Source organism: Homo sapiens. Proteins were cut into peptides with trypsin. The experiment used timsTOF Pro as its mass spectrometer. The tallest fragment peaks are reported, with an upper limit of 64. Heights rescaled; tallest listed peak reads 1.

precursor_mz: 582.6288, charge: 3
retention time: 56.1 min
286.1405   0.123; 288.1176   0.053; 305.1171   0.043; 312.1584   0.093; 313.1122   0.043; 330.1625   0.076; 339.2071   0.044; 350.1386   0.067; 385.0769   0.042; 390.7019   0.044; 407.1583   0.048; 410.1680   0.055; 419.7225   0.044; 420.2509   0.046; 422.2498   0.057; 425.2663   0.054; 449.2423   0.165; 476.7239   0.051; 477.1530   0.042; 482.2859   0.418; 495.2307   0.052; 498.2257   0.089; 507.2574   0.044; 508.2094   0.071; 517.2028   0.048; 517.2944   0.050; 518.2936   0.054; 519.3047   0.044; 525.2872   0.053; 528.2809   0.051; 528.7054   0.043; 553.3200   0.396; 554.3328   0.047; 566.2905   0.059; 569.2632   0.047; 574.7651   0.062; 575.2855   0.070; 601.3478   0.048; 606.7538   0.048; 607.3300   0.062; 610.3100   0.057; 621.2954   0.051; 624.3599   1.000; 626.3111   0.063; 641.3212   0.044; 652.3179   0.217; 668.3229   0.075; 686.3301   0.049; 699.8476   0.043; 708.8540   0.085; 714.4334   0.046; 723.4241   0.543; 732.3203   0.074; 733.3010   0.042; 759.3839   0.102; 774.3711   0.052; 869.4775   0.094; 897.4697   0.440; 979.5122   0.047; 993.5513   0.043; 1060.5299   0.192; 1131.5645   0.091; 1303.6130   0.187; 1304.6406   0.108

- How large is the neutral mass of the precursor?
  1744.865 Da, calculated as (m/z − 1.00728) × 3.

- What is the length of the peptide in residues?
  Its length is 16 residues.

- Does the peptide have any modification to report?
  Yes, namely propionamide on C9.

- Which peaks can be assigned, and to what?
  - 425.2663: y(3)
- 482.2859: y(4)
- 553.3200: y(5)
- 624.3599: y(6)
- 723.4241: y(7)
- 897.4697: y(8)
- 449.2423: y(8)++
- 1060.5299: y(9)
- 1131.5645: y(10)
- 566.2905: y(10)++
- 1303.6130: y(12)
- 652.3179: y(12)++
- 708.8540: y(13)++
- 759.3839: y(14)++
- 330.1625: b(3)
- 686.3301: b(7)
- 607.3300: y(6)-NH3
- 699.8476: y(13)-H2O++
- 312.1584: b(3)-H2O
- 668.3229: b(7)-H2O
- 286.1405: int IGD
- 407.1583: int GDAY

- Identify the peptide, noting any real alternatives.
    VETIGDAYC[Propionamide]VAAGLHR	99%